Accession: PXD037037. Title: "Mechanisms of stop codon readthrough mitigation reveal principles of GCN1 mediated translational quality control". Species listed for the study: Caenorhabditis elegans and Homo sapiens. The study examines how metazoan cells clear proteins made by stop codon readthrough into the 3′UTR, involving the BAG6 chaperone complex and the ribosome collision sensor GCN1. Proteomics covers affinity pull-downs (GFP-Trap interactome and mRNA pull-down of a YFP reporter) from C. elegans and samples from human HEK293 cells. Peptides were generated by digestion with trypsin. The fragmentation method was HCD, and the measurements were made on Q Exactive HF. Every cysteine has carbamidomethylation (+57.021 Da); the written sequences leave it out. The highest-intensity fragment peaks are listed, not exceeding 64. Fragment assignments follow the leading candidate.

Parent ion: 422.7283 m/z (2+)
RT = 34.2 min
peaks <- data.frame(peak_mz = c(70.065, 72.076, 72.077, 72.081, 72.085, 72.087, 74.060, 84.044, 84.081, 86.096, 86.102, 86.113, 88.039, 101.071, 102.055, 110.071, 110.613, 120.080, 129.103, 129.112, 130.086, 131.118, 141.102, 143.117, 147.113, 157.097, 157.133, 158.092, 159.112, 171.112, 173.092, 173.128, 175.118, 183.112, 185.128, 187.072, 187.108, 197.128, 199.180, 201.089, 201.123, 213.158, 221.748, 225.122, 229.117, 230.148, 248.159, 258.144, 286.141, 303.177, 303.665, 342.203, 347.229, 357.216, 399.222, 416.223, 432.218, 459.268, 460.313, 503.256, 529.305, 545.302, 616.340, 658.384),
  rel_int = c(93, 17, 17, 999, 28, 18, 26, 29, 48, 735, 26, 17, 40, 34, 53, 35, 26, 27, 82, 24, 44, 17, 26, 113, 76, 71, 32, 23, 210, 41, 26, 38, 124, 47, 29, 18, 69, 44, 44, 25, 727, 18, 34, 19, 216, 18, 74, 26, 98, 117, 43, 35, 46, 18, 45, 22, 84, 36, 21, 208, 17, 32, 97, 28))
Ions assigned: 175.118 = y1+ +R; 303.177 = y2+ +Q; 432.218 = y3+ +E; 503.256 = y4+ +A; 616.340 = y5+ +L; 229.117 = b2+ +DL; 342.203 = b3+ +L; 158.092 = y1-NH3+; 88.039 = a1+; 201.123 = a2+; 157.133 = int. LA-CO; 185.128 = int. LA; 84.044 = imm(E-H2O); 86.096 = imm(L/I); 101.071 = imm(Q); 102.055 = imm(E); 129.112 = imm(R)
Peptide call: DLLAEQR (secure)
Modifications: none
Calculated mass: 843.4450 Da
Mass error: -3.5 ppm